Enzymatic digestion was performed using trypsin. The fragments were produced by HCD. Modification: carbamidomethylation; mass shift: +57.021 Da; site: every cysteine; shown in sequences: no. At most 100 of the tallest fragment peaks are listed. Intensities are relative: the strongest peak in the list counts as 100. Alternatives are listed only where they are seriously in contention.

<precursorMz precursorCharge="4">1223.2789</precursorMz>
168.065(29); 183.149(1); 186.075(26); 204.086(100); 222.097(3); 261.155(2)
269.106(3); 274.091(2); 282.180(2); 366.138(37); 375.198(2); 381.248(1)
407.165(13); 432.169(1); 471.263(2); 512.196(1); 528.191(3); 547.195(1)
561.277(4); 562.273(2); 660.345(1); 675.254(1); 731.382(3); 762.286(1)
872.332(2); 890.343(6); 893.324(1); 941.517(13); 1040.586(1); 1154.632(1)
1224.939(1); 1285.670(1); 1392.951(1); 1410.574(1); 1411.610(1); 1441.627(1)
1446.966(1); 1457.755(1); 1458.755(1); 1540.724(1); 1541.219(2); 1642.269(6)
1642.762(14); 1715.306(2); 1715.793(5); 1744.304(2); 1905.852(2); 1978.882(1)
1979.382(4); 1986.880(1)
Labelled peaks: 261.155 is y3+, 375.198 is y4+, 561.277 is y5+, 660.345 is y6+, 731.382 is y7+, 941.517 is y9+, 471.263 is y9++, 1040.586 is y10+, 1154.632 is y11+, 1285.670 is y12+, 1457.755 is y14+, 269.106 is b2+, 432.169 is b3+, 547.195 is b4+, 675.254 is b5+, 762.286 is b6+, 890.343 is b7+, 1410.574 is b11+, 872.332 is b7-H2O+, 168.065 is HexNAc-2H2O oxonium, 186.075 is HexNAc-H2O oxonium, 204.086 is HexNAc oxonium, 366.138 is HexHexNAc oxonium, 512.196 is HexHexNAcFuc oxonium, 528.191 is Hex2HexNAc oxonium, 1540.724 is Y0++, 1642.269 is Y1++, 1905.852 is Y4++, 1986.880 is Y5++, 282.180 is int. PIA, 381.248 is int. VPIA, 1458.755 is y14+ isotope, 1541.219 is Y0++ isotope, 1642.762 is Y1++ isotope
Assignment: MHYDQSQPPYYN[+1809.6661]VTAMNVPIAVWNGGK - 90%
Modified residues: an N-glycan of composition HexNAc5Hex4Fuc1 on N12 | Chemical formula: C209H317N41O89S2 | Monoisotopic mass: 4889.0981 Da | Precursor error: -2.4 ppm | Measured neutral mass: 4889.086 Da | Residues whose order the peaks leave open: M1-H2, P8-Y11, N12-V13, T14-A15, P19-I20, G25-K27